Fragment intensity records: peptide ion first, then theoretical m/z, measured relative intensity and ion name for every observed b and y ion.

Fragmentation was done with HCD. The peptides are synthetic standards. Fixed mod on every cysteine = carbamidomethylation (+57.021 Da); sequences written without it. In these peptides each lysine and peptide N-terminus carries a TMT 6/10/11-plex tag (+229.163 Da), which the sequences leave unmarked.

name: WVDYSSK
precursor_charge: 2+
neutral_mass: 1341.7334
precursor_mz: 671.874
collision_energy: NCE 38
x: [376.28, 416.25, 463.31, 515.32, 550.34, 630.34, 713.40, 793.41, 828.43, 880.44, 927.50, 967.47]
y: [340, 839, 290, 310, 360, 999, 789, 150, 390, 120, 360, 40]
ann: ["y1", "b1", "y2", "b2", "y3", "b3", "y4", "b4", "y5", "b5", "y6", "b6"]

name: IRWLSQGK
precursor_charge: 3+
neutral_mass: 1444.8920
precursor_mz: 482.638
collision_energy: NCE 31
x: [250.18, 281.18, 324.70, 343.22, 343.25, 376.28, 399.76, 433.30, 443.28, 474.28, 499.36, 507.31, 535.82, 552.33, 561.36, 648.39, 761.47, 798.52, 885.55, 947.55, 1070.63]
y: [275, 75, 75, 75, 50, 275, 125, 999, 125, 75, 75, 175, 75, 100, 450, 624, 100, 50, 50, 100, 25]
ann: ["b2^2+", "y3^2+", "y4^2+", "b3^2+", "b1", "y1", "b4^2+", "y2", "b5^2+", "y6^2+", "b2", "b6^2+", "b7^2+", "y7^2+", "y3", "y4", "y5", "b4", "b5", "y6", "b7"]

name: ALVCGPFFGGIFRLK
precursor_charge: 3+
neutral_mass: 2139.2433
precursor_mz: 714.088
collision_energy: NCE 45
x: [301.21, 323.23, 376.28, 396.77, 414.29, 481.82, 489.36, 510.33, 513.36, 583.87, 657.40, 673.39, 705.93, 730.41, 734.44, 814.45, 826.45, 827.46, 863.99, 920.53, 962.63, 974.53, 1019.66, 1121.60, 1166.72, 1178.62, 1235.64, 1313.79, 1410.85, 1467.87, 1627.90, 1726.97]
y: [999, 10, 420, 20, 929, 10, 330, 30, 460, 30, 10, 260, 80, 679, 70, 100, 20, 20, 30, 20, 50, 120, 210, 30, 130, 20, 70, 100, 90, 120, 130, 10]
ann: ["b1", "y3^2+", "y1", "y4^2+", "b2", "y6^2+", "y2", "y7^2+", "b3", "y8^2+", "y9^2+", "b4", "y10^2+", "b5", "y11^2+", "y12^2+", "b13^2+", "b6", "y13^2+", "y14^2+", "y6", "b7", "y7", "b8", "y8", "b9", "b10", "y9", "y10", "y11", "y12", "y13"]

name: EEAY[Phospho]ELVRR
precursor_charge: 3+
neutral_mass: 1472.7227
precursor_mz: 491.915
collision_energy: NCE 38
x: [166.11, 175.12, 215.65, 272.19, 331.22, 336.71, 359.21, 430.29, 458.23, 488.26, 493.74, 543.37, 558.27, 559.29, 650.31, 672.42, 802.32, 915.44, 931.36, 986.48, 1044.45, 1115.52, 1143.52]
y: [250, 999, 360, 529, 220, 120, 300, 110, 40, 699, 170, 60, 90, 839, 180, 30, 220, 20, 230, 20, 70, 20, 40]
ann: ["y2^2+", "y1", "y3^2+", "y4^2+", "y2", "y5^2+", "b1", "y3", "y6^2+", "b2", "y7^2+", "y4", "y8^2+", "b3", "b8^2+", "y5", "b4", "y6", "b5", "y7", "b6", "y8", "b7"]

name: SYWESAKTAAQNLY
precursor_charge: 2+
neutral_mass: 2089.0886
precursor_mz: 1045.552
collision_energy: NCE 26
x: [317.20, 480.27, 537.27, 655.86, 666.34, 706.38, 741.90, 777.42, 780.39, 795.39, 841.45, 882.42, 898.47, 953.46, 955.01, 1137.65, 1208.68, 1295.72, 1310.71]
y: [70, 100, 30, 70, 60, 70, 190, 210, 30, 120, 410, 50, 649, 40, 999, 30, 30, 50, 30]
ann: ["b1", "b2", "y4", "b7^2+", "b3", "b8^2+", "b9^2+", "b10^2+", "y7", "b4", "b11^2+", "b5", "b12^2+", "b6", "b13^2+", "y8", "y9", "y10", "b7"]

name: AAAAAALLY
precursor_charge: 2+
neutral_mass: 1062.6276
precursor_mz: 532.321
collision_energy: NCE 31
x: [182.08, 295.17, 443.28, 514.32, 585.36, 656.39, 769.48, 882.56]
y: [50, 90, 20, 80, 320, 999, 529, 20]
ann: ["y1", "y2", "b3", "b4", "b5", "b6", "b7", "b8"]

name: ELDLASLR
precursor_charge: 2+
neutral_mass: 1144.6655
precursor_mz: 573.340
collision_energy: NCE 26
x: [175.12, 288.20, 359.21, 375.24, 446.27, 472.30, 559.36, 587.32, 674.38, 700.41, 771.45, 787.47, 858.48, 971.56]
y: [270, 20, 120, 10, 10, 40, 969, 999, 40, 70, 130, 90, 170, 120]
ann: ["y1", "y2", "b1", "y3", "y4", "b2", "y5", "b3", "y6", "b4", "b5", "y7", "b6", "b7"]

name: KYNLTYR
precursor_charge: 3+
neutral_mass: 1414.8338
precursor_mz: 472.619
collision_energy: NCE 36
x: [175.12, 294.22, 338.18, 375.75, 432.77, 439.23, 489.31, 539.84, 552.31, 587.43, 621.37, 666.36, 829.42, 864.53, 977.62, 1078.67]
y: [899, 220, 110, 170, 999, 160, 709, 929, 160, 30, 370, 160, 310, 40, 30, 20]
ann: ["y1", "b1^2+", "y2", "b2^2+", "b3^2+", "y3", "b4^2+", "b5^2+", "y4", "b1", "b6^2+", "y5", "y6", "b3", "b4", "b5"]

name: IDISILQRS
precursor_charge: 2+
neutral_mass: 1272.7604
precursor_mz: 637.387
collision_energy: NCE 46
x: [106.05, 262.15, 343.25, 390.21, 458.28, 503.29, 571.37, 584.87, 616.38, 658.40, 703.41, 771.48, 816.49, 884.57, 931.52]
y: [10, 70, 150, 60, 819, 70, 400, 10, 110, 999, 80, 250, 350, 70, 110]
ann: ["y1", "y2", "b1", "y3", "b2", "y4", "b3", "b8^2+", "y5", "b4", "y6", "b5", "y7", "b6", "y8"]

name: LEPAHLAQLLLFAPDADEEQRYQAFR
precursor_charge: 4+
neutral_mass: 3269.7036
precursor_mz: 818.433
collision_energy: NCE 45
x: [175.12, 322.19, 343.25, 389.23, 393.22, 445.77, 472.30, 481.29, 484.76, 521.28, 545.32, 549.28, 569.35, 601.86, 613.80, 640.39, 684.35, 706.83, 764.34, 777.45, 812.87, 848.39, 890.53, 921.92, 961.57, 978.47]
y: [190, 50, 110, 849, 50, 260, 330, 240, 70, 40, 190, 30, 120, 40, 130, 999, 80, 110, 10, 140, 40, 20, 20, 20, 20, 10]
ann: ["y1", "y2", "b1", "b5^2+", "y3", "b6^2+", "b2", "b7^2+", "y7^2+", "y4", "b8^2+", "y8^2+", "b3", "b9^2+", "y9^2+", "b4", "y5", "y11^2+", "y12^2+", "b5", "y13^2+", "y14^2+", "b6", "y15^2+", "b7", "y16^2+"]

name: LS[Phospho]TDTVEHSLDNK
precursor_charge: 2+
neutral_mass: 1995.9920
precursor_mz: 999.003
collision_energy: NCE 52
x: [343.25, 376.28, 490.32, 605.35]
y: [999, 599, 689, 130]
ann: ["b1", "y1", "y2", "y3"]

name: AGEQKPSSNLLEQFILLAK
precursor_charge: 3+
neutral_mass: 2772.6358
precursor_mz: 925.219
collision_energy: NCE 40
x: [120.08, 301.21, 358.23, 376.28, 447.31, 486.80, 487.27, 535.32, 560.40, 578.84, 615.33, 622.36, 673.48, 679.38, 735.92, 786.57, 792.46, 856.98, 921.01, 933.63, 972.59, 994.55, 1051.09, 1061.69, 1156.67, 1190.73, 1303.82, 1357.75, 1470.83, 1583.92, 1712.96]
y: [50, 100, 40, 420, 559, 220, 140, 20, 450, 70, 120, 100, 420, 999, 589, 170, 400, 460, 440, 110, 170, 110, 30, 60, 10, 50, 10, 50, 30, 20, 10]
ann: ["imm F", "b1", "b2", "y1", "y2", "b5^2+", "b3", "b6^2+", "y3", "b7^2+", "b4", "b8^2+", "y4", "b9^2+", "b10^2+", "y5", "b11^2+", "b12^2+", "b13^2+", "y6", "b5", "b14^2+", "b15^2+", "y7", "b7", "y8", "y9", "b9", "b10", "b11", "b12"]